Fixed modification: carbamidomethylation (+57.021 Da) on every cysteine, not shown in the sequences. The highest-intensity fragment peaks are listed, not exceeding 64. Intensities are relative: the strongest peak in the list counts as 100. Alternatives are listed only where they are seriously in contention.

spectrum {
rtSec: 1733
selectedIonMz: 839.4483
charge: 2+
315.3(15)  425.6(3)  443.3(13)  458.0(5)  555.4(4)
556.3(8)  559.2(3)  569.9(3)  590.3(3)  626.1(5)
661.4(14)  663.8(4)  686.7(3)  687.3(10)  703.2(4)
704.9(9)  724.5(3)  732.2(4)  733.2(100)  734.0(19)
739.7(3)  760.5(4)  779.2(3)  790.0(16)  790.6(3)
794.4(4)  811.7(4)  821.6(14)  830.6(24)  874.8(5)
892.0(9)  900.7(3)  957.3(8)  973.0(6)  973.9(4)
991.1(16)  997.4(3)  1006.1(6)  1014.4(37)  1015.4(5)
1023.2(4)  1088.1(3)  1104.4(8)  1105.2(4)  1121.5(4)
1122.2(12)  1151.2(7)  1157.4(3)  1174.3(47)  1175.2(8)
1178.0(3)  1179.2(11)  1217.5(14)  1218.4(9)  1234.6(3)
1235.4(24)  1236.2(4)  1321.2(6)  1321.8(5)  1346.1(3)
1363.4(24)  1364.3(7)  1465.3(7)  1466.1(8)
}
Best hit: VIGSFCGGNVMLKPAK
Confidence: 99%
Other contenders: none
Modified residues: only the fixed ones
Bond coverage: 12 of 15
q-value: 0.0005
Precursor neutral mass: 1676.882 Da
Assigned peaks: y3 315.3; y4 443.3; y5 556.3; y12^2+ 661.4; y6 687.3; b7-H2O 703.2; y13^2+ 704.9; y14^2+ 733.2; y15^2+ 790.0; b9 892.0; y9 957.3; b10 991.1; y10-NH3 997.4; y10 1014.4; y10 isotope 1015.4; b11-H2O 1104.4; b11 1122.2; y11-NH3 1157.4; y11 1174.3; y11 isotope 1175.2; b12-H2O 1217.5; b12 1235.4; b12 isotope 1236.2; b13 1363.4; b13 isotope 1364.3

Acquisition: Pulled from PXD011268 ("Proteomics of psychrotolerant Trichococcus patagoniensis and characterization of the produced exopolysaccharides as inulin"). Organism of origin: Trichococcus patagoniensis. The sample: strain: DSM 18806T; material: cells; treatment: growth at 30 °C; extract: French press lysate, in-gel tryptic digest; fraction: gel slice d. The sample was digested using trypsin. Instrument: LTQ Orbitrap (fragmentation by CID). Fragment tolerance: 0.5 m/z.